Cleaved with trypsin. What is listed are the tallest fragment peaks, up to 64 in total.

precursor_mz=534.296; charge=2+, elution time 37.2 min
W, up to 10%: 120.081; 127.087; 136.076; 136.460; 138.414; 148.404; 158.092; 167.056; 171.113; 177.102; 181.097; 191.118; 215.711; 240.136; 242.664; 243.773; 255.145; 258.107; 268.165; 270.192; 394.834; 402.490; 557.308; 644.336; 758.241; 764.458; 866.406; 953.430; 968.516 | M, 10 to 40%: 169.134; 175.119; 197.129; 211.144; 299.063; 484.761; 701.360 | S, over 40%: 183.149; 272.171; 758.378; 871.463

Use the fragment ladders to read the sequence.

The precursor at m/z 534.296 with charge 2+ has a neutral mass of 1066.577 Da.

y series from the C-terminal end, starting value H2O + H+ (19.018):
y1 175.119: +156.101 = R
y2 272.171: +97.052 = P
y? 557.308: +285.137 = a mass that would fit E + R, or V + W
y? 644.336: +87.028 = S
y? 701.360: +57.024 = G
y? 758.378: +57.018 = G
y? 871.463: +113.085 = L/I
y? 968.516: +97.053 = P
From the last y ion up to MH+: 99.07 = V

Sequence with mass gaps: VPLGGS(285.137 Da)PR. L = Leu or Ile.

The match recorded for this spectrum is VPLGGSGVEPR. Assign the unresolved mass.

285.137: GVE, 285.132 by calculation
Whole peptide: calculated 1066.577 Da, measured 1066.577.

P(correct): 0.99
Peak labels: y8+ 758.378, int PL-CO 183.149, y2+ 272.171, y9+ 871.463, y10++ 484.761, a2+ 169.134, b2+ 197.129, int PL 211.144, y1+ 175.119, y7+ 701.360, y10+ 968.516, y6+ 644.336, int PLG 268.165, y2-NH3+ 255.145, int LG 171.113, y5+ 557.308, y1-NH3+ 158.092